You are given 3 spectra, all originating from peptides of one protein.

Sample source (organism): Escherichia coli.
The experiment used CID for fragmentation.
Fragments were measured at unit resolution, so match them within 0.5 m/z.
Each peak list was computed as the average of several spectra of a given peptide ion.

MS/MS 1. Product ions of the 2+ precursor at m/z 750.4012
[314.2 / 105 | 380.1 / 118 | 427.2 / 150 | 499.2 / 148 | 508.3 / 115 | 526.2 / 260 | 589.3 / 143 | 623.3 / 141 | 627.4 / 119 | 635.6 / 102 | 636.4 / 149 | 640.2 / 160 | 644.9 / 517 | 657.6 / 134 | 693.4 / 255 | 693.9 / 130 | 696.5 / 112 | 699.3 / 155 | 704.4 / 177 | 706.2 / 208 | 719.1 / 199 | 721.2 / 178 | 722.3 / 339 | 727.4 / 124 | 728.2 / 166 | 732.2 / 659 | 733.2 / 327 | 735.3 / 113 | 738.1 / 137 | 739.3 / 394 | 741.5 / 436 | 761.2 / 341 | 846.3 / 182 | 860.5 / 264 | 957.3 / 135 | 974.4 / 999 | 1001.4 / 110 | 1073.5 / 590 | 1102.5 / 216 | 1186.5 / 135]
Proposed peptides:
* PSEIVNVGDEITVK (0.99)
Fragment annotation:
y5	589.3
y6	704.4
y7	761.2
y8	860.5
y9	974.4
y10	1073.5
y11	1186.5
b3	314.2
b4	427.2
b5	526.2
b6	640.2
b7	739.3
b5-H2O	508.3
b6-NH3	623.3
b7-NH3	722.3
precursor-H2O++	741.5

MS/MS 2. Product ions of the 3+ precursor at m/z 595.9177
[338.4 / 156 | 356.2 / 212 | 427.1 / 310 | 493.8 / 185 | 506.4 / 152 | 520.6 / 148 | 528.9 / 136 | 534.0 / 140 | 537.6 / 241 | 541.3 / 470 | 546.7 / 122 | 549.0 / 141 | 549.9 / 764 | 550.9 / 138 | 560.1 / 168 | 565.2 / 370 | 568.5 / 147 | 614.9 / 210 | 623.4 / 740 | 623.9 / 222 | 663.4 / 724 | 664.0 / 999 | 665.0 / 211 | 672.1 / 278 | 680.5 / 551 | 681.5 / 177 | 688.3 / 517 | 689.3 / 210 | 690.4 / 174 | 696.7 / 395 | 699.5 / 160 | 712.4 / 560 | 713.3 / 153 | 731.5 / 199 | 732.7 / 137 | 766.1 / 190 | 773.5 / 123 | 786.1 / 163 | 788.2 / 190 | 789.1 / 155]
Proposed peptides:
* Q(pyro)EDANFSNNAM(ox)AEAFK (0.99)
Fragment annotation:
y5	565.2
y6	712.4
y9++	506.4
y10++	549.9
y11++	623.4
y12++	680.5
y14++	773.5
b3	356.2
b4	427.1
b5	541.3
b6	688.3
b10-H2O++	528.9
b6 M+1	689.3
y6 M+1	713.3

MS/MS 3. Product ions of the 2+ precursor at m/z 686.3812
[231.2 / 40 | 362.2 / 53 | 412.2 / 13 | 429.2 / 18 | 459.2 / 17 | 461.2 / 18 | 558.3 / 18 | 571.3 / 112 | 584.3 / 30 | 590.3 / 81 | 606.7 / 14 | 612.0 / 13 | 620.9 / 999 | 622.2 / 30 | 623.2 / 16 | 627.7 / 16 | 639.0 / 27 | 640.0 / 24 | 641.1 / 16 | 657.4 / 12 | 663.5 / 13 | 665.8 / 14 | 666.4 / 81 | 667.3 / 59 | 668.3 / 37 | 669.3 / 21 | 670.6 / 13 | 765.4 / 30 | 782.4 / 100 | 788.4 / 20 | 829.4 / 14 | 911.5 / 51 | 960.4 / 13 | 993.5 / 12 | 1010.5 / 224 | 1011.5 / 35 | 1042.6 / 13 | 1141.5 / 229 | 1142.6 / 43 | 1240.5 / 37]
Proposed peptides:
* VVNVGDVVEVMVL (0.99)
Fragment annotation:
y2	231.2
y3	362.2
y4	461.2
y5	590.3
b4	412.2
b6	584.3
b8	782.4
b9	911.5
b10	1010.5
b11	1141.5
b12	1240.5
b7-NH3	666.4
b8-NH3	765.4
b10-NH3	993.5
b10 M+1	1011.5
b11 M+1	1142.6

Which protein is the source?
Small ribosomal subunit protein bS1 (rpsA, P0AG67).

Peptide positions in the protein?
PSEIVNVGDEITVK (231-244), VVNVGDVVEVMVL (321-333), QEDANFSNNAMAEAFK (537-552).

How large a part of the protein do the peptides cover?
43 of 557 residues, which is 8%.